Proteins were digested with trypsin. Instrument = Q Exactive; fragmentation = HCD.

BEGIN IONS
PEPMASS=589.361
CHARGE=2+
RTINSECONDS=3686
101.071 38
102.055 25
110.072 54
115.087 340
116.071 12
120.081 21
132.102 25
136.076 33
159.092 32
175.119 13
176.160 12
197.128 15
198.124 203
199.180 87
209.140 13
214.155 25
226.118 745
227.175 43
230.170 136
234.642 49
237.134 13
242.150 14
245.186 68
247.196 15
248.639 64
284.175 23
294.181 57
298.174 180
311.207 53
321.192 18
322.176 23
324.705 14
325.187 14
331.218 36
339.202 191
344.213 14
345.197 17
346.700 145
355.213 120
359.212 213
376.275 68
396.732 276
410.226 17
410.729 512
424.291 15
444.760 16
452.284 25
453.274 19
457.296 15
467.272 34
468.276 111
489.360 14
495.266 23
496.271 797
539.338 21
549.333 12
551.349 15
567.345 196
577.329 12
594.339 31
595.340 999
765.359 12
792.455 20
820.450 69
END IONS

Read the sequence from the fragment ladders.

Precursor neutral mass is 1176.707 Da (m/z 589.361, charge state 2+).

b series read N-terminus first; origin at a proton (1.007):
b1 359.212: +358.205 = E with the terminal +229.16
b2 496.271: +137.059 = H
b3 595.340: +99.069 = V
b5 820.450: +225.110 = possibly P + Q
Gap from the last b ion to MH+ - H2O: 339.25 = an open gap

Reading, N- to C-terminus: [+229.1629]-EHV[225.110 Da][339.25 Da] (unresolved stretches are given as masses).

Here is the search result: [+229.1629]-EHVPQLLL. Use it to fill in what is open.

225.110 Da is PQ, whose residues add up to 225.111.
339.25 Da is LLL, whose residues add up to 339.252.
The peptide's calculated mass is 1176.707 Da.

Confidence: firm
Peak identities:
132.102: y1
245.186: y2
359.212: b1
496.271: b2
595.340: b3
346.700: b4++
820.450: b5
410.729: b5++
467.272: b6++
227.175: y2-H2O
577.329: b3-H2O
331.218: a1
468.276: a2
567.345: a3
792.455: a5
197.128: internal-VP
198.124: internal-PQ-CO
209.140: internal-HV-CO
214.155: internal-QL-CO
226.118: internal-PQ
237.134: internal-HV
242.150: internal-QL
325.187: internal-VPQ
339.202: internal-PQL
452.284: internal-PQLL
101.071: Imm-Q
102.055: Imm-E
110.072: Imm-H
230.170: whole tag